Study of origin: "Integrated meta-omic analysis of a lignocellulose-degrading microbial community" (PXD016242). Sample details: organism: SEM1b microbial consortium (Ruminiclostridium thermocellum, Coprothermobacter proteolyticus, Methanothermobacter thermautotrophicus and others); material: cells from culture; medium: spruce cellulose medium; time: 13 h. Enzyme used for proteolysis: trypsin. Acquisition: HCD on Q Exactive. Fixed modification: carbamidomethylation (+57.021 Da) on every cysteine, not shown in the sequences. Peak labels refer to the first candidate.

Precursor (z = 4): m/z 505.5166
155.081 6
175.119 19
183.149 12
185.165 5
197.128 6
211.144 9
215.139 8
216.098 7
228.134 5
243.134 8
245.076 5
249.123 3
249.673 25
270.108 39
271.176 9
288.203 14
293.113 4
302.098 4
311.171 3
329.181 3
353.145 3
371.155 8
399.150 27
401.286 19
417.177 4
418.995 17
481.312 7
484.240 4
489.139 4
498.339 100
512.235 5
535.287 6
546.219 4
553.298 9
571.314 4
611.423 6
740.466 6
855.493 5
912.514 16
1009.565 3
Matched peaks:
| m/z | ion |
|---|---|
| 175.119 | y1 |
| 288.203 | y2 |
| 401.286 | y3 |
| 498.339 | y4 |
| 249.673 | y4(2+) |
| 611.423 | y5 |
| 740.466 | y6 |
| 855.493 | y7 |
| 912.514 | y8 |
| 1009.565 | y9 |
| 243.134 | b2 |
| 571.314 | b5 |
| 271.176 | y2-17 |
| 481.312 | y4-17 |
| 553.298 | b5-18 |
| 215.139 | a2 |
| 155.081 | internal PG |
| 183.149 | internal IP-28 |
| 211.144 | internal IP |
| 216.098 | internal NT |
| 228.134 | internal LN |
| 245.076 | internal DE |
| 270.108 | internal PGD |
| 293.113 | internal YE |
| 302.098 | internal GDE |
| 311.171 | internal LNT-18 |
| 329.181 | internal LNT |
| 399.150 | internal PGDE |
| 417.177 | internal FPGD |
| 512.235 | internal PGDEI |
Best candidate: ELLNTYEFPGDEIPIIR - 99%
Error: +0.6 ppm; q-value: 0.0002; Organism: Acetivibrio thermocellus; Neutral mass: 2018.037 Da; Residues the ladder does not order: E1-L2, L3-T5, Y6-F8